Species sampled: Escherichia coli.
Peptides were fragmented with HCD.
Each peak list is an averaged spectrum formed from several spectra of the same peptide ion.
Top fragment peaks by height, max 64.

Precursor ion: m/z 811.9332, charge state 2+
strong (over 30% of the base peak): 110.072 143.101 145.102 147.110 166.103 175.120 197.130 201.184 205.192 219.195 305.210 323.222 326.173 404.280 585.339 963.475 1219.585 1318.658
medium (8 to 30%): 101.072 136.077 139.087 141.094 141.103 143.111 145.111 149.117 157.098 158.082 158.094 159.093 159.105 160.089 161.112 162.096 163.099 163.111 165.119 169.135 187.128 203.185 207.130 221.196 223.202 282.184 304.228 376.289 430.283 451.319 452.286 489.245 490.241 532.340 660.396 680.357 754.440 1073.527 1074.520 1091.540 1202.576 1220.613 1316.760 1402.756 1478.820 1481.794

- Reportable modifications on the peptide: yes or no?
  Yes, the peptide has an iTRAQ 8-plex tag on the N-terminus.

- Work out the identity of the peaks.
  175.120,y1
680.357,y5
963.475,y8
1091.540,y9
1219.585,y10
404.280,b1
532.340,b2
660.396,b3
158.094,y1-17
1073.527,y9-18
1074.520,y9-17
1202.576,y10-17
376.289,a1
101.072,Imm-Q
159.093,Imm-W
305.210,tag ion

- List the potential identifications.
  [+304.2054]-VQQPGETWFAR
Match confidence: 0.99

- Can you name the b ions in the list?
  b1, b2 and b3.

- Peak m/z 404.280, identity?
  That peak, m/z 404.280, is b1: the first residue (V), charge 1+.